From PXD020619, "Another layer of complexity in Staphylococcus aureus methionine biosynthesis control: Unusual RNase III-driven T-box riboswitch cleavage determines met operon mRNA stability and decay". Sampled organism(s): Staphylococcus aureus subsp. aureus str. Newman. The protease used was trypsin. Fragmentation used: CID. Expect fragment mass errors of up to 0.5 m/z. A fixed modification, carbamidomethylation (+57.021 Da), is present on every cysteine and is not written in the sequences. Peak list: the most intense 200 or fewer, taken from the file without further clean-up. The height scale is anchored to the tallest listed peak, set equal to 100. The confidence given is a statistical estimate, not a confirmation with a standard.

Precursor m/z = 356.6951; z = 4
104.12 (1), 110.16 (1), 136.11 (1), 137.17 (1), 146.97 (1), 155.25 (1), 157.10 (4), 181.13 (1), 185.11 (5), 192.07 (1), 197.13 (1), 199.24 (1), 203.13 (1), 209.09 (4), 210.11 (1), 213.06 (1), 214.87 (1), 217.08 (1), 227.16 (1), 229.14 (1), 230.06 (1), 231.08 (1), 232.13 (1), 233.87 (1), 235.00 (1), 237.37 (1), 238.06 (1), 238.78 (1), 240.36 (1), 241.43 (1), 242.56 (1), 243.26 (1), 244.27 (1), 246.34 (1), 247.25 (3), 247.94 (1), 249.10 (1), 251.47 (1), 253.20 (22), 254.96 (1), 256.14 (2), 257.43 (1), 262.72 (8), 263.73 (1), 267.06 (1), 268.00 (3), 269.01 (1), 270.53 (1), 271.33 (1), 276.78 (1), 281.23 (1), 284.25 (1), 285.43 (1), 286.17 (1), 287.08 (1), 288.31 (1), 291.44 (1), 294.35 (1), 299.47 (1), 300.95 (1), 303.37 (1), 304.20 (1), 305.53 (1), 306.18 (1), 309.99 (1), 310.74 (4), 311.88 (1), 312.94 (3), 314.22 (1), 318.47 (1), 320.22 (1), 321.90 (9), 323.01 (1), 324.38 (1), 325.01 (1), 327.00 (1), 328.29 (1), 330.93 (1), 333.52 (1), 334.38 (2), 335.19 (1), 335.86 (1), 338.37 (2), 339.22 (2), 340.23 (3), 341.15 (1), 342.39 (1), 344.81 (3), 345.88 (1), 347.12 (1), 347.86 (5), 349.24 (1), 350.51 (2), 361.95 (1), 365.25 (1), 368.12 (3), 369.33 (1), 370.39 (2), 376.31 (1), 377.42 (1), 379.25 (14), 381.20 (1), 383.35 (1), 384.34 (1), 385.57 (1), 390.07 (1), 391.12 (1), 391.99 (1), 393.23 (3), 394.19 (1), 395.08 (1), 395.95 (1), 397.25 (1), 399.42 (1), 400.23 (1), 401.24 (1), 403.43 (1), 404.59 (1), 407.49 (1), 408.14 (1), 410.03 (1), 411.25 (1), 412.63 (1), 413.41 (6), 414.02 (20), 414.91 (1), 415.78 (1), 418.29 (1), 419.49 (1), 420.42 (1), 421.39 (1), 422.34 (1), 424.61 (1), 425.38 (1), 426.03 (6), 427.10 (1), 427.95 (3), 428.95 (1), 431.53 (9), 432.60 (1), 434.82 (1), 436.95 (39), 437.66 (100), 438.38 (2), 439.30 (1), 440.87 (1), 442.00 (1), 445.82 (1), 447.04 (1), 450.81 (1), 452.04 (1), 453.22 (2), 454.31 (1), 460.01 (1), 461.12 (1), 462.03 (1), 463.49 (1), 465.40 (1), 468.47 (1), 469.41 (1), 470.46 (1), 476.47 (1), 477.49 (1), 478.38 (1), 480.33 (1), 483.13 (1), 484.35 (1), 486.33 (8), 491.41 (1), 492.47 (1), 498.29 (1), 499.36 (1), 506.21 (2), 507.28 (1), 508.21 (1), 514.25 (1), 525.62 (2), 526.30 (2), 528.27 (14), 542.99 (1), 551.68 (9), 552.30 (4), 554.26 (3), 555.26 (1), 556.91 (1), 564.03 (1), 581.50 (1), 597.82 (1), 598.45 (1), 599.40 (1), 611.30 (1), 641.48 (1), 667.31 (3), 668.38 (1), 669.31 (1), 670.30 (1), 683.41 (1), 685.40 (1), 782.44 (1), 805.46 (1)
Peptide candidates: {"LAHMVDDK[Label:13C(6)15N(2)]LHAR[Label:13C(6)15N(4)]": "99%"}
Modified residues: a heavy SILAC label on K8 and a heavy SILAC label on R12
Formula: C48[13C]12H100N14[15N]6O17S
Theoretical neutral mass: 1422.7521 Da
Error: -0.5 ppm
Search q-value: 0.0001
Source protein: DNA-directed RNA polymerase subunit beta (rpoB, A6QEJ4)
Taxon: Staphylococcus aureus
Neutral mass: 1422.751 Da
Order not shown by the fragments: A2-H3, K8-L9, H10-R12
Identified fragments: 157.10 (a2), 253.20 (y6+++), 321.90 (y5++), 334.38 (b6++), 379.25 (y6++), 393.23 (y3), 394.19 (y3 13C), 414.02 (y10+++ or b11+++), 436.95 (y7++), 437.66 (y11+++), 486.33 (y8++), 551.68 (y9++), 552.30 (b5), 667.31 (b6), 668.38 (b6 13C)